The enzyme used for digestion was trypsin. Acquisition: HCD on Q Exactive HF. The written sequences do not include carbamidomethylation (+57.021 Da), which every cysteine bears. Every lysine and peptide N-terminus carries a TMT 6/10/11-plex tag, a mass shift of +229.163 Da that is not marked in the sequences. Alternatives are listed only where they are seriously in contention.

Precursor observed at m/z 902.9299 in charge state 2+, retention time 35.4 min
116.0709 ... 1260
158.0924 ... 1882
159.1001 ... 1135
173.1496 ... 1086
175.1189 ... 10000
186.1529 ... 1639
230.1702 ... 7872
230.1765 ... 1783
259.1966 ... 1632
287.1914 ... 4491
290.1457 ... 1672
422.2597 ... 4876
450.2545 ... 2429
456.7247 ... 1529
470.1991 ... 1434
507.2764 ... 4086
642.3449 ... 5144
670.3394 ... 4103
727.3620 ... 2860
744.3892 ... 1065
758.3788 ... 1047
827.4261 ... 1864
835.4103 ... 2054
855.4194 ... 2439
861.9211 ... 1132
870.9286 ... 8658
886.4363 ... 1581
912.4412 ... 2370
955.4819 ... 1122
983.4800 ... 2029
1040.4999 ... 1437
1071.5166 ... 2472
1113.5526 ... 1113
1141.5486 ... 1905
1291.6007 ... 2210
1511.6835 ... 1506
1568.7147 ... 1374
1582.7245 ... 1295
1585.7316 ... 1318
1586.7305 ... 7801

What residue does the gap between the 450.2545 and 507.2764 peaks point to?
Gap: 57.0219 | Match: glycine (G) | Residue mass: 57.0215

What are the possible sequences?
GYGYGQGAGTLNM(+15.99)DR
Confidence in the match: very high

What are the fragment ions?
y1 (175.12); y2 (290.15); b1 (287.19); b2 (450.25); b3 (507.28); b4 (670.34); b5 (727.36); b6 (855.42); b7 (912.44); b8 (983.48); b9 (1040.50); b10 (1141.55); y1-17 (158.09); y7-64 (758.38); y9-64 (886.44); y11-64 (1071.52); y13-64 (1291.60); a1 (259.20); a2 (422.26); a4 (642.34); a6 (827.43); a8 (955.48); a10 (1113.55); precursor-64(2+) (870.93); whole tag (230.17)

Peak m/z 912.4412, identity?
The peak at m/z 912.4412 is assigned to b7, which represents the first 7 residues (GYGYGQG), charge 1+.

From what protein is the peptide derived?
Cysteine and glycine-rich protein 2 (CSRP2, Q16527), residues 70 to 84.

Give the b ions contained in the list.
b1, b2, b3, b4, b5, b6, b7, b8, b9 and b10.